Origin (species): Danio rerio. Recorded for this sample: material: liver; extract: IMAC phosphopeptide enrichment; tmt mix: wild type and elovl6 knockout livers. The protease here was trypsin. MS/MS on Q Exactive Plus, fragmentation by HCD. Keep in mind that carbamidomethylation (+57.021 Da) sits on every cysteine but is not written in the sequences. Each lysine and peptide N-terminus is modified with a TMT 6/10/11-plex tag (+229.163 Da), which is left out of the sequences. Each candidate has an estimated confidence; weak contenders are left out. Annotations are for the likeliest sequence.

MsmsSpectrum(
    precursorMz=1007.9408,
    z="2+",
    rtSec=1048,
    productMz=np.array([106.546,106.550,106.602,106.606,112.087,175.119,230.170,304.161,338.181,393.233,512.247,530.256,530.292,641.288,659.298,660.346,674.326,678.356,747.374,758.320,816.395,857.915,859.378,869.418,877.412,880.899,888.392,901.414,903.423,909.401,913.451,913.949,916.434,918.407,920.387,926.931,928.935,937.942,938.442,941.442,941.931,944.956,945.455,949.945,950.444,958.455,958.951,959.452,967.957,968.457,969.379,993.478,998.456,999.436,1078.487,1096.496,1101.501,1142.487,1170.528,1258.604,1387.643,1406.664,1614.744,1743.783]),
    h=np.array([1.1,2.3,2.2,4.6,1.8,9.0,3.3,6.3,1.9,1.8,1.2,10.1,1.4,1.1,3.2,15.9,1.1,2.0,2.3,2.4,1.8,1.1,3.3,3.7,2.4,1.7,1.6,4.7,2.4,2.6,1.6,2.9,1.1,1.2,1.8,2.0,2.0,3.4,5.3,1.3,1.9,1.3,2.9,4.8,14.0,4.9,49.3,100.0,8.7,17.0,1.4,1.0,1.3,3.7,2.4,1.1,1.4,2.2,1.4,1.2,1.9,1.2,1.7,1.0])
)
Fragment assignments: y(1) = 175.119; y(2) = 304.161; y(4) = 530.256; y(5) = 659.298; y(7) = 859.378; y(9) = 1101.501; b(4) = 747.374; y(4)-H2O = 512.247; y(5)-H2O = 641.288; y(10)-H3PO4 = 1170.528; b(5)-H3PO4 = 816.395; b(9)-H3PO4 = 1258.604; b(10)-H3PO4 = 1387.643; p-H3PO4(2+) = 958.951; imm. R-NH3 = 112.087; tag ion = 230.170; p-H3PO4(2+) M+1 = 959.452
Match: SCNRS[Phospho]LEAEEPEER (98%)
Monoisotopic mass: 2013.8666 Da
Precursor mass error: +0.2 ppm
Share of listed intensity explained: 57%
Bonds covered: 7 of 13
Organism: Danio rerio
Measured neutral mass: 2013.867 Da